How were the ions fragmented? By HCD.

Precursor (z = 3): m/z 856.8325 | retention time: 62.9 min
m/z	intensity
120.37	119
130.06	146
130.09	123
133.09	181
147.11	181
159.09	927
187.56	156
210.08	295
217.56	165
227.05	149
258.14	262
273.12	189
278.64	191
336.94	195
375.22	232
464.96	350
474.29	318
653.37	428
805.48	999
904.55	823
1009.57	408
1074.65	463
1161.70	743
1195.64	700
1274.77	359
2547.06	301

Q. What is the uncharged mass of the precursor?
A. Result 2567.476 Da; calc: (m/z − 1.00728) × 3.

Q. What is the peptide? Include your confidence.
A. {"SGQGPILSVGLWVLSGIVAFLVVEK": "confident, 99%"}

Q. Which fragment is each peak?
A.
y1-NH3+: 130.09
y1+: 147.11
W immonium: 159.09
y2-H2O+: 258.14
b3+: 273.12
y3+: 375.22
y4+: 474.29
b7+: 653.37
y7+: 805.48
y8+: 904.55
b11+: 1009.57
y10+: 1074.65
y11+: 1161.70
b12+: 1195.64
y12+: 1274.77

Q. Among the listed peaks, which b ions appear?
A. b3, b7, b11 and b12.

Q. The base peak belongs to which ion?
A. Peak at m/z 805.48, assigned y7+: the last 7 residues (AFLVVEK), charge 1+.

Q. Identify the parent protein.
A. Zinc transporter SLC39A7 (SLC39A7, Q92504), residues 211 to 235.

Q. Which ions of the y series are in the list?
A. y1, y3, y4, y7, y8, y10, y11 and y12.